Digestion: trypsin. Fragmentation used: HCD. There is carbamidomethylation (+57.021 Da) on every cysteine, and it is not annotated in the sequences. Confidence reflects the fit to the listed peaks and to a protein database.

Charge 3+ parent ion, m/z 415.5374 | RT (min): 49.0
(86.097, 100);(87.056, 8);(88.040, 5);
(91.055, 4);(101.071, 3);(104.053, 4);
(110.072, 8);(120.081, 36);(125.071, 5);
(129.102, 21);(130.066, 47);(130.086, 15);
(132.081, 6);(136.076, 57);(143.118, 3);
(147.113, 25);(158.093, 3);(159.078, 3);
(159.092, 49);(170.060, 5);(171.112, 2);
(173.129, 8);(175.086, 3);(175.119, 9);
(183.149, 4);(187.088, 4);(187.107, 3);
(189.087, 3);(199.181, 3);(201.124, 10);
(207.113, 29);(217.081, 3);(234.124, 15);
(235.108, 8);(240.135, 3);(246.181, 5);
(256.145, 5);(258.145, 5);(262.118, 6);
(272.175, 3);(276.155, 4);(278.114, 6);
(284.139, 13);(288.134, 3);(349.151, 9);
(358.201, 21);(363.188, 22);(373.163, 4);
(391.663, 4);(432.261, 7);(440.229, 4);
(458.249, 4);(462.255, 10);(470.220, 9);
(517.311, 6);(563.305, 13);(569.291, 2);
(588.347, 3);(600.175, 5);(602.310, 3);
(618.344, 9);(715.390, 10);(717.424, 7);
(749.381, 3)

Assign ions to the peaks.
147.113 y1, 276.155 y2, 363.188 y3, 462.255 y4, 563.305 y5, 749.381 y6, 235.108 b2, 349.151 b3, 129.102 y1-H2O, 130.086 y1-NH3, 258.145 y2-H2O, 207.113 a2, 173.129 internal-TV-CO, 187.107 internal-VS, 189.087 internal-SE-CO, 201.124 internal-TV, 217.081 internal-SE, 234.124 internal-NF-CO, 262.118 internal-NF, 278.114 internal-YN, 288.134 internal-WT, 87.056 immonium N, 120.081 immonium F, 136.076 immonium Y, 159.092 immonium W

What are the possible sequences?
AYNFWTVSEK
ID confidence: 99%